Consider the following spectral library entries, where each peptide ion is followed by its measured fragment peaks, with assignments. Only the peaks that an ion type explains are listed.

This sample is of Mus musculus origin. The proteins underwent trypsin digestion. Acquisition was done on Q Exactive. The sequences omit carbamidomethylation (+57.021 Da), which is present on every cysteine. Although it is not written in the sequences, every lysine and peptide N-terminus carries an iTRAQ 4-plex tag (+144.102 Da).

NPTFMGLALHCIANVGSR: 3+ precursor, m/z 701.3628
110.071;100 <H immonium>
120.081;29 <F immonium>
145.108;62 <intact tag>
175.119;87 <y(1)>
259.152;44 <b(1)>
532.283;21 <y(5)>
603.320;41 <y(6)>
604.320;42 <b(4)>
716.406;53 <y(7)>
792.384;60 <b(6)>
876.435;76 <y(8)>
877.438;78 <y(8) 13C>
905.470;20 <b(7)>
1013.494;41 <y(9)>
1126.581;22 <y(10)>
Confidence in the match: confident, 99%